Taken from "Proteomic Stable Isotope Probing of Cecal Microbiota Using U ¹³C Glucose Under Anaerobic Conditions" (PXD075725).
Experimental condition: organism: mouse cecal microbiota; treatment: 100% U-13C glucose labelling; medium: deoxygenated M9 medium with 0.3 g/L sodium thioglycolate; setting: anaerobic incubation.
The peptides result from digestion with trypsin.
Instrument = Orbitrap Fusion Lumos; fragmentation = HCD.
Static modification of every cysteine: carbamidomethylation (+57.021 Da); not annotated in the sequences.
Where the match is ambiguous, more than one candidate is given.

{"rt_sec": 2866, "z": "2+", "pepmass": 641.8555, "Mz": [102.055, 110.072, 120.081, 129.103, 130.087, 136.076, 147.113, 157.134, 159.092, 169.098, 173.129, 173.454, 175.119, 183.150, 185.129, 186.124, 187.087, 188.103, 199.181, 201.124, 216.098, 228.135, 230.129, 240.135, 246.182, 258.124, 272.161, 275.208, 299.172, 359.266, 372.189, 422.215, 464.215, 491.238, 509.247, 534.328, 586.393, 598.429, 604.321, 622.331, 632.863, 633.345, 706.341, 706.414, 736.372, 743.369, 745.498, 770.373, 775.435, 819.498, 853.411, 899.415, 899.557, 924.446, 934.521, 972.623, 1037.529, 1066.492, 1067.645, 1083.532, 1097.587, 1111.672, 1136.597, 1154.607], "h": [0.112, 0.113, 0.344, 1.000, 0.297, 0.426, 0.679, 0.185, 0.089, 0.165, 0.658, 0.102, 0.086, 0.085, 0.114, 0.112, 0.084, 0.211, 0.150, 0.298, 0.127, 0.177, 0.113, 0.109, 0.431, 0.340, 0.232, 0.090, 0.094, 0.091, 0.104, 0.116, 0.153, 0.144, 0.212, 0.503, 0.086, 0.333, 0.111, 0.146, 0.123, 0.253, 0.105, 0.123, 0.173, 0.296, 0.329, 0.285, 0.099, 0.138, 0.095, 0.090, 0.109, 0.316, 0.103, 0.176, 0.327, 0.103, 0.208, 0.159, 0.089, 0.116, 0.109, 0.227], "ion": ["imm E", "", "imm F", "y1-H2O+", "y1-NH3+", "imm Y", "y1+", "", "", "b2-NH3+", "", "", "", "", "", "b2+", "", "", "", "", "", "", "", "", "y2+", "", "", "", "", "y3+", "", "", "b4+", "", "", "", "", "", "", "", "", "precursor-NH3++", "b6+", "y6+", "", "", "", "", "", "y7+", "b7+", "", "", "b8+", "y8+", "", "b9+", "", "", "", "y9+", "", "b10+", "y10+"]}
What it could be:
- KGYDIEFALVK (0.99)
Elemental formula: C61H95N13O17
Bonds covered: 10 of 10
Likely also present: HGNLSINSENIFPIIKK, 3+, precursor 642.03. Ions: 275.208 = y2+; 422.215 = b4+; 509.247 = b5+; 598.429 = y5+; 622.331 = b6+; 736.372 = b7+; 745.498 = y6+; 972.623 = y8+; 1066.492 = b10+